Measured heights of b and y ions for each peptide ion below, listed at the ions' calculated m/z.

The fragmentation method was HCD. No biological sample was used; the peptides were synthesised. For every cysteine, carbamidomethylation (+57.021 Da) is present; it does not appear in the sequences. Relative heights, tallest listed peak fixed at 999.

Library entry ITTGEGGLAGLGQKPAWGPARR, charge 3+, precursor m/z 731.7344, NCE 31
* 175.119 -> 91 [y1]
* 215.139 -> 288 [b2]
* 455.754 -> 65 [y8++]
* 502.251 -> 24 [b5]
* 519.801 -> 19 [y9++]
* 612.341 -> 135 [y11++]
* 616.294 -> 31 [b7]
* 668.883 -> 32 [y12++]
* 697.394 -> 357 [y13++]
* 729.378 -> 25 [b8]
* 732.913 -> 538 [y14++]
* 789.455 -> 101 [y15++]
* 800.415 -> 44 [b9]
* 817.966 -> 249 [y16++]
* 846.476 -> 957 [y17++]
* 910.501 -> 36 [y8]
* 910.998 -> 243 [y18++]
* 931.992 -> 38 [b20++]
* 939.508 -> 628 [y19++]
* 990.032 -> 999 [y20++]
* 1040.556 -> 327 [y21++]

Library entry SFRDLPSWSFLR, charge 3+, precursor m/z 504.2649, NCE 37
* 175.119 -> 288 [y1]
* 235.108 -> 143 [b2]
* 253.622 -> 36 [b4++]
* 288.203 -> 141 [y2]
* 358.690 -> 39 [b6++]
* 391.209 -> 64 [b3]
* 435.271 -> 260 [y3]
* 506.236 -> 626 [b4]
* 522.303 -> 999 [y4]
* 619.320 -> 488 [b5]
* 708.383 -> 353 [y5]
* 716.373 -> 13 [b6]
* 795.415 -> 283 [y6]
* 803.405 -> 229 [b7]
* 892.468 -> 55 [y7]
* 989.484 -> 8 [b8]

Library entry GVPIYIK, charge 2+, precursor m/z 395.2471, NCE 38
* 147.113 -> 844 [y1]
* 254.150 -> 693 [b3]
* 260.197 -> 785 [y2]
* 367.234 -> 69 [b4]
* 423.260 -> 999 [y3]
* 530.297 -> 118 [b5]

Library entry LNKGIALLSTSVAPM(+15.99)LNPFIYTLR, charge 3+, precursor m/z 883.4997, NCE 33
* 175.119 -> 180 [y1]
* 228.134 -> 109 [b2]
* 288.203 -> 46 [y2]
* 389.251 -> 87 [y3]
* 455.263 -> 96 [y7++]
* 526.335 -> 94 [b5]
* 552.314 -> 205 [y4]
* 597.372 -> 140 [b6]
* 665.398 -> 127 [y5]
* 690.871 -> 462 [y11++]
* 710.456 -> 165 [b7]
* 726.389 -> 72 [y12++]
* 812.466 -> 81 [y6]
* 823.540 -> 109 [b8]
* 909.519 -> 999 [y7]
* 1023.562 -> 397 [y8]
* 1098.652 -> 92 [b11]
* 1136.646 -> 242 [y9]
* 1268.757 -> 114 [b13]
* 1283.682 -> 85 [y10]
* 1380.734 -> 466 [y11]
* 1451.771 -> 65 [y12]

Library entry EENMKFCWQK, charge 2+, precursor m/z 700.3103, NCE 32
* 147.113 -> 640 [y1]
* 259.092 -> 423 [b2]
* 275.171 -> 290 [y2]
* 373.135 -> 610 [b3]
* 448.726 -> 127 [y6++]
* 461.251 -> 399 [y3]
* 504.176 -> 79 [b4]
* 514.246 -> 97 [y7++]
* 571.268 -> 354 [y8++]
* 621.281 -> 552 [y4]
* 632.271 -> 67 [b5]
* 635.789 -> 161 [y9++]
* 768.350 -> 999 [y5]
* 779.339 -> 138 [b6]
* 896.445 -> 648 [y6]
* 939.370 -> 160 [b7]
* 1027.485 -> 303 [y7]
* 1125.449 -> 134 [b8]
* 1141.528 -> 286 [y8]
* 1253.508 -> 34 [b9]

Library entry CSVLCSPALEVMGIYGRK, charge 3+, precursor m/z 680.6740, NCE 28
* 147.113 -> 91 [y1]
* 248.070 -> 314 [b2]
* 347.138 -> 352 [b3]
* 360.235 -> 47 [y3]
* 412.726 -> 42 [y7++]
* 460.222 -> 127 [b4]
* 462.260 -> 40 [y8++]
* 523.299 -> 130 [y4]
* 526.781 -> 31 [y9++]
* 620.253 -> 33 [b5]
* 667.368 -> 420 [y12++]
* 693.404 -> 244 [y6]
* 710.884 -> 498 [y13++]
* 790.900 -> 802 [y14++]
* 824.445 -> 262 [y7]
* 847.442 -> 999 [y15++]
* 875.375 -> 93 [b8]
* 896.976 -> 397 [y16++]
* 923.513 -> 176 [y8]
* 940.492 -> 120 [y17++]
* 1052.556 -> 160 [y9]
* 1333.730 -> 109 [y12]

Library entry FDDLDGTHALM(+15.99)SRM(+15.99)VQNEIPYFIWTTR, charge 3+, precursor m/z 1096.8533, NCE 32
* 175.119 -> 172 [y1]
* 263.103 -> 145 [b2]
* 276.167 -> 67 [y2]
* 377.214 -> 81 [y3]
* 378.130 -> 560 [b3]
* 491.214 -> 48 [b4]
* 542.285 -> 73 [y8++]
* 563.294 -> 105 [y4]
* 606.241 -> 114 [b5]
* 676.378 -> 58 [y5]
* 823.446 -> 103 [y6]
* 901.369 -> 129 [b8]
* 972.406 -> 166 [b9]
* 985.501 -> 64 [y15++]
* 986.509 -> 93 [y7]
* 1046.957 -> 73 [b18++]
* 1083.562 -> 999 [y8]
* 1196.646 -> 155 [y9]
* 1439.732 -> 65 [y11]

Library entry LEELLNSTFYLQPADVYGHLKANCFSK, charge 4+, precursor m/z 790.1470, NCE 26
* 147.113 -> 6 [y1]
* 234.145 -> 8 [y2]
* 243.134 -> 101 [b2]
* 372.177 -> 65 [b3]
* 381.213 -> 7 [y3]
* 484.255 -> 3 [y8++]
* 485.261 -> 57 [b4]
* 537.265 -> 2 [y14+++]
* 541.244 -> 5 [y4]
* 569.615 -> 229 [y15+++]
* 581.295 -> 9 [y10++]
* 598.345 -> 41 [b5]
* 612.302 -> 24 [y16+++]
* 649.996 -> 4 [y17+++]
* 662.827 -> 31 [y11++]
* 704.351 -> 9 [y18+++]
* 712.361 -> 47 [y12++]
* 726.324 -> 32 [y6]
* 753.374 -> 10 [y19+++]
* 769.875 -> 42 [y13++]
* 799.420 -> 14 [b7]
* 805.393 -> 48 [y14++]
* 811.421 -> 5 [b21+++]
* 853.920 -> 999 [y15++]
* 854.419 -> 925 [y7]
* 891.776 -> 8 [y23+++]
* 900.467 -> 22 [b8]
* 917.949 -> 102 [y16++]
* 929.471 -> 5 [y24+++]
* 967.503 -> 17 [y8]
* 972.485 -> 9 [y25+++]
* 974.491 -> 91 [y17++]
* 975.481 -> 43 [b25+++]
* 1047.536 -> 63 [b9]
* 1056.023 -> 57 [y18++]
* 1104.562 -> 6 [y9]
* 1129.557 -> 25 [y19++]
* 1161.583 -> 8 [y10]
* 1180.081 -> 7 [y20++]
* 1210.599 -> 59 [b10]
* 1223.597 -> 7 [y21++]
* 1280.618 -> 4 [y22++]
* 1323.683 -> 16 [b11]
* 1324.647 -> 16 [y11]
* 1451.742 -> 6 [b12]